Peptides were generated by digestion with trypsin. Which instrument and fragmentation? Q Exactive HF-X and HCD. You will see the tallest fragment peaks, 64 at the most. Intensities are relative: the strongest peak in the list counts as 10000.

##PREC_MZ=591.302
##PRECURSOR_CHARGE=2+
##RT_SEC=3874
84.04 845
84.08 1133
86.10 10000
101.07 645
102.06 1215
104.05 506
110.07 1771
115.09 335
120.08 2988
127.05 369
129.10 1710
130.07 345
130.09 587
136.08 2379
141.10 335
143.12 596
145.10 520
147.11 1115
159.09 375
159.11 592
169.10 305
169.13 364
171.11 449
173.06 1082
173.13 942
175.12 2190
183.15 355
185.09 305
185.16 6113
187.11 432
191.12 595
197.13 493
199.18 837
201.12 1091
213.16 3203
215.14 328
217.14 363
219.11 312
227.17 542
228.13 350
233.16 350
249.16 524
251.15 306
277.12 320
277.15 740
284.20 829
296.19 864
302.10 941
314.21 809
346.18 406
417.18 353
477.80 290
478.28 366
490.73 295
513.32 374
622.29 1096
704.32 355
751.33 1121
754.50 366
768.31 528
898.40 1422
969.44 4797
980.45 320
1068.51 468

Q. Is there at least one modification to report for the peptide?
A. No reportable modification.

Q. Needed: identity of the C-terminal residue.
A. R = arginine.

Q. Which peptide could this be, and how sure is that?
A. IVAFENAFDR (prob. 99%)

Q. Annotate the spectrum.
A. imm. E-H2O (84.04) | imm. L/I (86.10) | imm. E (102.06) | imm. F (120.08) | internal VA-CO (143.12) | internal VA (171.11) | y1 (175.12) | a2 (185.16) | internal AF-CO (191.12) | b2 (213.16) | internal AF (219.11) | b3 (284.20) | y5 (622.29) | y6 (751.33) | y7 (898.40) | y8 (969.44) | y9 (1068.51)

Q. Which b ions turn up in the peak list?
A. b2 and b3.

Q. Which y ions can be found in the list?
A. y1, y5, y6, y7, y8 and y9.